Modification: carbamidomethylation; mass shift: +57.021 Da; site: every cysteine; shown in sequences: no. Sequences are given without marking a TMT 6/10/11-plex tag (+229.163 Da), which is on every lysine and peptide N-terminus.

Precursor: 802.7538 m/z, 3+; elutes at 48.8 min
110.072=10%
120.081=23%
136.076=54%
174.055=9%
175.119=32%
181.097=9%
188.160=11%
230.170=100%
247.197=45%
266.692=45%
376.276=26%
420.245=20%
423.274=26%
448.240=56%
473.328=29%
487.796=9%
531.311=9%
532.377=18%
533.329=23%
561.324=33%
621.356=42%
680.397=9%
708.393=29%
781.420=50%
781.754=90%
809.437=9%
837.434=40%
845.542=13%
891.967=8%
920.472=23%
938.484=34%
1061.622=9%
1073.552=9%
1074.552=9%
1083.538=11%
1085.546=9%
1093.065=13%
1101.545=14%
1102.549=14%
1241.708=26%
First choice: W[Dioxidation]LFETYPM[Oxidation]SELAEKR - moderate, 80%; W[Dioxidation]LFETYP[Oxidation]MSELAEKR - very low, 10%
Taxon: Mus musculus
Peak assignments (best match): 230.170 = intact tag | 781.754 = parent-CH4SO+++ isotope | 448.240 = b1+ | 136.076 = immonium Y | 781.420 = parent-CH4SO+++ | 266.692 = y2++ | 837.434 = b4+ | 938.484 = b5+ | 561.324 = b2+ | 175.119 = y1+ | 708.393 = b3+ | 1241.708 = y9-CH4SO+ | 423.274 = y5++ | 533.329 = a2+ | 920.472 = b5-H2O+ | 120.081 = immonium F | 420.245 = a1+ | 532.377 = y2+ | 1101.545 = b6+ | 1102.549 = b6+ isotope | 845.542 = y5+ | 1083.538 = b6-H2O+ | 531.311 = y7++ | 1074.552 = a6+ isotope | 1073.552 = a6+ | 487.796 = y6++ | 680.397 = a3+ | 809.437 = a4+ | 1061.622 = y7+

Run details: Organism(s): Mus musculus. The sample: strain: C57BL/6 background; material: tibialis anterior muscle; health: mixed: healthy and Duchenne muscular dystrophy models; time: 16 weeks of age; multiplexed genotypes: wild type, mdx, mdx52 (3 mice each); fraction: IEF fraction 70. Cleavage enzyme: trypsin. The instrument in this experiment was Q Exactive; ions were fragmented by HCD.